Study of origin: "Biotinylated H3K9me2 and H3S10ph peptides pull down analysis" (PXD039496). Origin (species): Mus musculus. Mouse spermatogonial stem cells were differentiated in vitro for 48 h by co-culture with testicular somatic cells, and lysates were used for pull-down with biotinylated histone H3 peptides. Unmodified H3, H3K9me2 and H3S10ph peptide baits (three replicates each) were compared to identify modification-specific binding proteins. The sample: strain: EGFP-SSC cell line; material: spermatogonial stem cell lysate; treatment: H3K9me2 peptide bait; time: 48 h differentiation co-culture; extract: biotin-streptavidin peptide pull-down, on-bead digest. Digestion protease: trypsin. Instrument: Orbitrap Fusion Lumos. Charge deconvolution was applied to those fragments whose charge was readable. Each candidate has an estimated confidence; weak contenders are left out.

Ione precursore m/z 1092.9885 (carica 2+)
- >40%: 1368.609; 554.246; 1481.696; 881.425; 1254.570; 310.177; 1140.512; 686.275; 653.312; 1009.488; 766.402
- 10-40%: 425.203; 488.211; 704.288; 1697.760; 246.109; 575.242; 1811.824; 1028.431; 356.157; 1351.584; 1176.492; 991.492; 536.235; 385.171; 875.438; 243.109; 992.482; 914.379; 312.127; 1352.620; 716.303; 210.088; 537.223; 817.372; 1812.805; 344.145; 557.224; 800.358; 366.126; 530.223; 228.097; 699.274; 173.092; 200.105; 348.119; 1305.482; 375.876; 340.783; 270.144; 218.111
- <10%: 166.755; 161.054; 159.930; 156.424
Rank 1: (cam)-TSQNSELNNMQDLVEDYK - 0.45
Observed mass: 2183.962 Da
Assigned peaks:
y11	1368.61
y4	554.25
y12	1481.70
y7	881.43
y10	1254.57
y2	310.18
y9	1140.51
b6-H2O	686.28
y5	653.31
y8	1009.49
y6	766.40
y3	425.20
b4	488.21
b6	704.29
y14	1697.76
b2	246.11
b5	575.24
y15	1811.82
b9-NH3	1028.43
b3-H2O	356.16
y11-NH3	1351.58
b10	1176.49
y4-H2O	536.24
internal-QN	243.11
b8-NH3	914.38
y4-NH3	537.22
b7	817.37
internal-VED	344.15
b2-H2O	228.10
a2	218.11